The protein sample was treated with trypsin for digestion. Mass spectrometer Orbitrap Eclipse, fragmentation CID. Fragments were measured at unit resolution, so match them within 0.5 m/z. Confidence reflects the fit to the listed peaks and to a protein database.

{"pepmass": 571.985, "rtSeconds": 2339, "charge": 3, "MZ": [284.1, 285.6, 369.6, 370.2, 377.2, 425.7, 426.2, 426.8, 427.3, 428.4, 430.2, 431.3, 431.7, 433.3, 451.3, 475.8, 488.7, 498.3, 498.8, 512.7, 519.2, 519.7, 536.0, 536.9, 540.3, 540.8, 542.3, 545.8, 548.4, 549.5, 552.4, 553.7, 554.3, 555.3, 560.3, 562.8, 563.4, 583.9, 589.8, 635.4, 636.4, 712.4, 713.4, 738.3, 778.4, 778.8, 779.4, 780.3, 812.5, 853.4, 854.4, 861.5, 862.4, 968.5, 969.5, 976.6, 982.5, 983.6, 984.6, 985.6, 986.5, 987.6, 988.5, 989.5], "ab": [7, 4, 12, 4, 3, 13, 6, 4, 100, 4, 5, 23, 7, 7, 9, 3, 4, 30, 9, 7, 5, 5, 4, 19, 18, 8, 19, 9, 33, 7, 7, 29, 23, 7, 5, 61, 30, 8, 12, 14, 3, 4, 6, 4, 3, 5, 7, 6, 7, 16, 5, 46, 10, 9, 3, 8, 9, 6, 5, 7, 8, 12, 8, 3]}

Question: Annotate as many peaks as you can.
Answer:
- 451.3: y(1)
- 548.4: y(2)
- 635.4: y(3)
- 861.5: y(5)
- 431.3: y(5)++
- 976.6: y(6)
- 285.6: b(3)++
- 738.3: b(5)
- 369.6: b(5)++
- 853.4: b(6)
- 427.3: b(6)++
- 475.8: b(7)++
- 540.3: b(8)++
- 583.9: b(9)++
- 552.4: b(3)-H2O
- 542.3: a(3)
- 549.5: y(2) iso1
- 636.4: y(3) iso1
- 854.4: b(6) iso1
- 862.4: y(5) iso1

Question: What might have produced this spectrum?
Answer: [TMTpro]-GAHPADPESPK[TMTpro], firm, 99%

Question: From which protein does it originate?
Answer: Deoxyguanosinetriphosphate triphosphohydrolase-like protein (KY5_2527c, A0A291Q7R7), residues 186 to 196.

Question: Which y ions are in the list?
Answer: y1, y2, y3, y5 and y6.